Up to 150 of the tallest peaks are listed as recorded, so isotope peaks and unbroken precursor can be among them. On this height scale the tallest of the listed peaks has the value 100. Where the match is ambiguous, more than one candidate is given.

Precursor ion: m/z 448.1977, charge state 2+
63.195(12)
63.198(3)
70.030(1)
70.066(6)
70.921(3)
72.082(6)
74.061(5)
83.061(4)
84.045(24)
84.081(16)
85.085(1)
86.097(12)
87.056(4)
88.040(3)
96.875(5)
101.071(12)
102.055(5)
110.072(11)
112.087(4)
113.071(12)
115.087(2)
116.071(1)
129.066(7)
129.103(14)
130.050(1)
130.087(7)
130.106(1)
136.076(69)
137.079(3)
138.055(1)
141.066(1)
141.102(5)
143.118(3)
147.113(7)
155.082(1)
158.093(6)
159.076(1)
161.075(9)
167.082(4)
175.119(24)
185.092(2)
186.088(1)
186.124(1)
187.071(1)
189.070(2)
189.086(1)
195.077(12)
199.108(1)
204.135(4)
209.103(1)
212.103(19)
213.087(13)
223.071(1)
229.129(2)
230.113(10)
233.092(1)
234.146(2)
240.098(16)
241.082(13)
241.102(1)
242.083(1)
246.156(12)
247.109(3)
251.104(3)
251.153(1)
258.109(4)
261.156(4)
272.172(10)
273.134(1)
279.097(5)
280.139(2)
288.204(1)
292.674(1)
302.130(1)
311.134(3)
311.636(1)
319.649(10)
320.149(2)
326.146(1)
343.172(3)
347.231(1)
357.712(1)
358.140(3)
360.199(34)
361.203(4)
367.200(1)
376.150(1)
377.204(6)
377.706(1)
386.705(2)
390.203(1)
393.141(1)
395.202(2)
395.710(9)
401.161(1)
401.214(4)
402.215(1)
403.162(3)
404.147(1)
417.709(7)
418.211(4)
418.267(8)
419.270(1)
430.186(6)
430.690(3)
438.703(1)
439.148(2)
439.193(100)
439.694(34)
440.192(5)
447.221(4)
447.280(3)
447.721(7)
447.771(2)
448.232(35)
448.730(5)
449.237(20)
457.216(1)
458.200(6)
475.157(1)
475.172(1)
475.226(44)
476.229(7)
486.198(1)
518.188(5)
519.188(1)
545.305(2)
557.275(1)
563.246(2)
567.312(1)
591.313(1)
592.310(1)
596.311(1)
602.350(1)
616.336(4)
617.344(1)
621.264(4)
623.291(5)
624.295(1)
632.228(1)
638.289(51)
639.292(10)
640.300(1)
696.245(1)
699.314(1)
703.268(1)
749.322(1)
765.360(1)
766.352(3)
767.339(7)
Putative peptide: QEYDNAR
Reliability: 0.99
Mods: none
Calculated monoisotopic mass: 894.3832 Da
Precursor mass error: -2.6 ppm
Explained intensity: 57%
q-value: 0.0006
Precursor neutral mass: 894.381 Da
Order not fixed by the main ion series: none
Fragment assignments:
m/z 175.119: y1
m/z 246.156: y2
m/z 360.199: y3
m/z 475.226: y4
m/z 638.289: y5
m/z 319.649: y5^2
m/z 767.339: y6
m/z 258.109: b2
m/z 158.093: y1-NH3
m/z 229.129: y2-NH3
m/z 343.172: y3-NH3
m/z 457.216: y4-H2O
m/z 458.200: y4-NH3
m/z 621.264: y5-NH3
m/z 311.134: y5-NH3^2
m/z 749.322: y6-H2O
m/z 240.098: b2-H2O
m/z 241.082: b2-NH3
m/z 403.162: b3-H2O
m/z 404.147: b3-NH3
m/z 518.188: b4-H2O
m/z 632.228: b5-H2O
m/z 703.268: b6-H2O
m/z 101.071: a1
m/z 230.113: a2
m/z 439.193: parent-H2O^2
m/z 186.088: internal-NA
m/z 251.104: internal-YD-CO
m/z 279.097: internal-YD
m/z 393.141: internal-YDN
m/z 84.045: imm(E-H2O)
m/z 87.056: imm(N)
m/z 88.040: imm(D)
m/z 102.055: imm(E)
m/z 112.087: imm(R-NH3)
m/z 136.076: imm(Y)
m/z 137.079: imm(Y) isotope
m/z 241.102: b2-H2O isotope
m/z 242.083: b2-NH3 isotope
m/z 311.636: y5-NH3^2 isotope
m/z 320.149: y5^2 isotope
m/z 361.203: y3 isotope
m/z 439.694: parent-H2O^2 isotope
m/z 440.192: parent-H2O^2 2nd isotope
m/z 476.229: y4 isotope
m/z 519.188: b4-H2O isotope
m/z 639.292: y5 isotope
m/z 640.300: y5 2nd isotope

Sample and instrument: The sample: organism: Synechococcus; treatment: cyanophage infection. Protein digestion was performed with trypsin. The fragmentation method was HCD, and the measurements were made on Q Exactive.